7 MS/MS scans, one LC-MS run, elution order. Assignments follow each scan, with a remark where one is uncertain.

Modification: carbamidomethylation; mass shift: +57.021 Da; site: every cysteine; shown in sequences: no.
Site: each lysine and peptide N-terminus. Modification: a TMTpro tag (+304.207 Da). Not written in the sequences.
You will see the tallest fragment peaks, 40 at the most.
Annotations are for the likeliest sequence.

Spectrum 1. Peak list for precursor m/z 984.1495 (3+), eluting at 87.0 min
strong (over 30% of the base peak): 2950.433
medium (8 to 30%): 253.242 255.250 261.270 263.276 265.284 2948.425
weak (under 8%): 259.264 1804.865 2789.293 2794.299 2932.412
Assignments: 1804.865 b9, 2950.433 precursor
Peptide call: QDCDKFNQCGTCTEFK - 60%

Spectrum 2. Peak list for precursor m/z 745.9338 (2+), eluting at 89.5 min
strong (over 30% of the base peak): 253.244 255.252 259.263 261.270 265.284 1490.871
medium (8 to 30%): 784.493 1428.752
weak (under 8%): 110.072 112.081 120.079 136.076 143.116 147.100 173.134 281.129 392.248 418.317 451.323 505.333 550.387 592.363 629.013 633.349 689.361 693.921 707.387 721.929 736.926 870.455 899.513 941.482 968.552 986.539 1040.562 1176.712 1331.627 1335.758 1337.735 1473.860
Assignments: 451.323 y1 +K, 550.387 y2 +V, 784.493 y4 +YA, 899.513 y5 +D, 986.539 y6 +S, 392.248 b1 +S, 505.333 b2 +I, 592.363 b3 +S, 707.387 b4 +D, 870.455 b5 +Y, 941.482 b6 +A, 1040.562 b7 +V, 968.552 y6-H2O, 736.926 precursor-H2O(2+), 1490.871 precursor, 136.076 imm Y
Peptide call: SISDYAVK - 90%
Modifications: only the fixed ones
Elemental formula: C55[13C]14H113N11[15N]4O20
Cleavages seen: 7 of 7

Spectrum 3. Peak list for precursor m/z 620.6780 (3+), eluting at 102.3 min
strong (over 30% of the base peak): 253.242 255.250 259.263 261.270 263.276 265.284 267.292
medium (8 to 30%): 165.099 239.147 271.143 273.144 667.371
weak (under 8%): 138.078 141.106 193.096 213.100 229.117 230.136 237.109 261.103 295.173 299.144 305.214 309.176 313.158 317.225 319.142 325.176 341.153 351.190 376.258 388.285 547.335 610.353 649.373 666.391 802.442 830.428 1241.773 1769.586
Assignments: none
Peptide call: unknown

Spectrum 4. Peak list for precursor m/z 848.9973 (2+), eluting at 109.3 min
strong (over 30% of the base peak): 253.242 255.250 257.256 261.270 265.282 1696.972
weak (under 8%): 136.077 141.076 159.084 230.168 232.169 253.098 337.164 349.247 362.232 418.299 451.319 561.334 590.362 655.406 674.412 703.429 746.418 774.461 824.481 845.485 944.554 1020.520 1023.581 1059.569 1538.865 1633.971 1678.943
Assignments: 451.319 y1 +K, 1023.581 y6, 362.232 b1 +G, 561.334 b4 +AGA, 674.412 b5 +I, 1020.520 b8 +GCE
Peptide call: GAGAIGCELLK - 65%

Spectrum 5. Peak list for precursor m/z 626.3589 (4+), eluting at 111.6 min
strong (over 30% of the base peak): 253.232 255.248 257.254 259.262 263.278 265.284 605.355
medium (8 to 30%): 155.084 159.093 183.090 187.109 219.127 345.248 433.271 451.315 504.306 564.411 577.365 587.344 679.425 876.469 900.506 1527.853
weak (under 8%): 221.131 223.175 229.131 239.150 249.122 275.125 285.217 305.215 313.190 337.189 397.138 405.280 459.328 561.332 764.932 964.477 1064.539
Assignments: 451.315 y1 +K, 679.425 y3 +DL, 1527.853 y11, 433.271 b1 +Q, 504.306 b2 +A, 605.355 b3 +T, 876.469 b6 +VGD, 587.344 b3-H2O, 405.280 a1, 577.365 a3, 305.215 intact tag
Peptide call: QATVGDVNT(-h2o)DRPGLLDLK - 25%; or QATVGDVNTD(-h2o)RPGLLDLK - 10%

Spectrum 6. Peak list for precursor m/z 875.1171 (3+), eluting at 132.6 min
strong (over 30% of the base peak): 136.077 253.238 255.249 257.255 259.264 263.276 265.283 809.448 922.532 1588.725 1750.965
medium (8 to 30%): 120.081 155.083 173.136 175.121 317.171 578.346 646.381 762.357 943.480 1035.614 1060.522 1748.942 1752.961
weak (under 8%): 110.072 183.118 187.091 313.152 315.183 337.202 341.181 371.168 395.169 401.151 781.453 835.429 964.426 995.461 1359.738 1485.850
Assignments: 175.121 y1 +R, 762.357 y7, 1060.522 y10 +GLQ, 1588.725 y15, 646.381 b4, 809.448 b5 +Y, 922.532 b6 +I, 1035.614 b7 +I, 781.453 a5, 401.151 int PGMD, 136.077 imm Y
Peptide call: VGQGYIIPGMDQGLQGACIGER - 90%
Modifications: only the fixed ones
Elemental formula: C106[13C]7H184N30[15N]2O35S2
Cleavages seen: 7 of 21

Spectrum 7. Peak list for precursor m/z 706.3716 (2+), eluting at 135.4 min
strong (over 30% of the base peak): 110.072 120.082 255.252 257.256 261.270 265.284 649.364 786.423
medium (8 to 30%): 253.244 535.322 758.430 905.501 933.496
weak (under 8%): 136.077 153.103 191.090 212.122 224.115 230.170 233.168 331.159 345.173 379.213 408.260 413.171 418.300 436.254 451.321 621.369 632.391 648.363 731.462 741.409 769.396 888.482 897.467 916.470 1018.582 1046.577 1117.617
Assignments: 436.254 b1 +M, 535.322 b2 +V, 649.364 b3 +N, 786.423 b4 +H, 933.496 b5 +F, 1046.577 b6 +I, 1117.617 b7 +A, 769.396 b4-NH3, 916.470 b5-NH3, 408.260 a1, 621.369 a3, 758.430 a4, 905.501 a5, 1018.582 a6, 110.072 imm H, 120.082 imm F
Peptide call: MVNHFIAEF - 99%
Modifications: only the fixed ones
Elemental formula: C60[13C]7H99N13[15N]2O16S
Cleavages seen: 7 of 8

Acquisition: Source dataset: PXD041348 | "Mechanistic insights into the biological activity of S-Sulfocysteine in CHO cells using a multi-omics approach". Organism: Cricetulus griseus. Cell pellets lysed in RIPA, reduced/alkylated, on-bead trypsin digestion (KingFisher), TMTpro 16plex labeling, mixed, high-pH reversed-phase fractionation; nanoLC on Aurora C18 column with timsTOF Pro in DDA-PASEF positive mode. Conditions of this sample: run type: fraction series; strain: CHO-K1 GS; material: cells; extract: tryptic peptides, high pH reversed-phase fraction; fraction: fraction 3. Peptides were generated by digestion with trypsin. MS/MS acquired on timsTOF Pro.